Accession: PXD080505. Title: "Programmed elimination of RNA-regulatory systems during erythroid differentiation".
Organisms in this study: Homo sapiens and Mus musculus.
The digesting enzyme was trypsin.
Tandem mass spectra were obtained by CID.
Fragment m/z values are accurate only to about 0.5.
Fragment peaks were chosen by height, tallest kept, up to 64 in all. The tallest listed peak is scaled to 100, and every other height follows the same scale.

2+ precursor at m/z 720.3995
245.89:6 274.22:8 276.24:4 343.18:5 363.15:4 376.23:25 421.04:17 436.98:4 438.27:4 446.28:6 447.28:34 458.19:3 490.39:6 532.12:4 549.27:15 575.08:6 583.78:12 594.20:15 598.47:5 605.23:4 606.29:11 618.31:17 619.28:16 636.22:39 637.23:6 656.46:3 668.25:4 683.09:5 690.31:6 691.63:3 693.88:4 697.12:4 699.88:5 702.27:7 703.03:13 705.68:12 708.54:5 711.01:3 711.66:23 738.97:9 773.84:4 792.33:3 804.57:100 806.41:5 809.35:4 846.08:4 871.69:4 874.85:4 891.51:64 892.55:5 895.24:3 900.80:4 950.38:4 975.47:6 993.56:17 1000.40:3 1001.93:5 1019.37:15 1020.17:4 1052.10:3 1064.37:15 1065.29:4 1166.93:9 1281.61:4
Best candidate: C(+57.02)LFQSPLFAK(+229.16)
Reliability: 0.99
PTMs: carbamidomethylation on C1 and a TMT 6/10/11-plex tag on K10; Formula: C65[13C]4H107N14[15N]O16S; Calculated monoisotopic mass: 1438.7845 Da; Matched intensity: 69%; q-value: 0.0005; Precursor neutral mass: 1438.784 Da; Order not fixed by the main ion series: C1-L2, P6-L7
Identified fragments: 274.22 [b(2)] | 376.23 [y(1)] | 421.04 [b(3)] | 446.28 [y(6) 2+] | 447.28 [y(2)] | 532.12 [b(4)-NH3] | 549.27 [b(4)] | 583.78 [y(8) 2+] | 594.20 [y(3)] | 618.31 [b(5)-H2O] | 636.22 [b(5)] | 637.23 [b(5) isotope] | 690.31 [y(4)-NH3] | 711.66 [precursor-H2O 2+] | 804.57 [y(5)] | 891.51 [y(6)] | 892.55 [y(6) isotope] | 975.47 [b(8)-H2O] | 993.56 [b(8)] | 1019.37 [y(7)] | 1020.17 [y(7) isotope] | 1064.37 [b(9)] | 1065.29 [b(9) isotope] | 1166.93 [y(8)]